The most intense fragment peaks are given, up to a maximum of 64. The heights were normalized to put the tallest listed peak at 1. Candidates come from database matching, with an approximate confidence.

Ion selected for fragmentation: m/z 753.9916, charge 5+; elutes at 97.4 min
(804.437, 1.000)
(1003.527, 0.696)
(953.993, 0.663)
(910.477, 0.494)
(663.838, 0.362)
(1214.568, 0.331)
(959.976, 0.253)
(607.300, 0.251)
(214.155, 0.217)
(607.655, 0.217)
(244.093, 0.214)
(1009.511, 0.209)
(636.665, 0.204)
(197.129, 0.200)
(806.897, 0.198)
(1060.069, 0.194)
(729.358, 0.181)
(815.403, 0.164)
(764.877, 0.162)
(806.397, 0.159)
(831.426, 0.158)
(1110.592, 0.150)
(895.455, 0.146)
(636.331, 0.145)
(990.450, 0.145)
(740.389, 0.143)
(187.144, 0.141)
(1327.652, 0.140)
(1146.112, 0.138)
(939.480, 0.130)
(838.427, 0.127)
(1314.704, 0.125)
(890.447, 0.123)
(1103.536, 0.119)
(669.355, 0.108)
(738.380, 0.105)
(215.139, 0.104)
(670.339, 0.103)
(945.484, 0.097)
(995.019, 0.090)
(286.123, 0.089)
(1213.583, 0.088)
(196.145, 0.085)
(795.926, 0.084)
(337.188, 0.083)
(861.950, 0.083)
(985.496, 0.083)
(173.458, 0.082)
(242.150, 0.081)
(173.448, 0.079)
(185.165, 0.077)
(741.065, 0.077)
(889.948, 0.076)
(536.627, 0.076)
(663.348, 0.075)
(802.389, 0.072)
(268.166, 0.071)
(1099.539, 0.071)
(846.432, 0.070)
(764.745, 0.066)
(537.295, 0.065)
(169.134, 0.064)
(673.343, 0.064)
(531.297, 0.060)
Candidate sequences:
  QLGMTRPAFGGN(+0.98)LMATIVSPDHRPQMATVRPGVMK 35%
Precursor neutral mass: 3764.922 Da
Ion assignments:
- y5, 531.297
- y12, 1314.704
- y14(2+), 804.437
- y14(3+), 536.627
- y15(2+), 861.950
- y16(2+), 910.477
- y17(2+), 953.993
- y17(3+), 636.331
- y18(2+), 1003.527
- y18(3+), 669.355
- y19(2+), 1060.069
- y20(2+), 1110.592
- y21(2+), 1146.112
- b2, 242.150
- y14-NH3(2+), 795.926
- y17-NH3(2+), 945.484
- y18-NH3(2+), 995.019
- b6-NH3, 670.339
- b8-NH3, 838.427
- b9-NH3, 985.496
- b11-NH3, 1099.539
- b12-H2O, 1213.583
- b12-NH3, 1214.568
- b12-H2O(2+), 607.300
- b13-NH3, 1327.652
- b13-H2O(2+), 663.838
- b14-H2O(2+), 729.358
- b15-H2O(2+), 764.877
- b16-H2O(2+), 815.403
- a2, 214.155
- internal TI-CO, 187.144
- internal TI-H2O, 197.129
- internal TI, 215.139
- y17(3+) iso1, 636.665

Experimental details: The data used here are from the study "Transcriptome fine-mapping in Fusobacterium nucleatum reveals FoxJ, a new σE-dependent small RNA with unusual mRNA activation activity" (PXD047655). This one is from Fusobacterium nucleatum subsp. nucleatum ATCC 23726. Sample conditions: strain: ATCC 23726; material: cells; genome: NZ_CP028109.1. The proteins had been digested by trypsin. Measured on Orbitrap Fusion (HCD).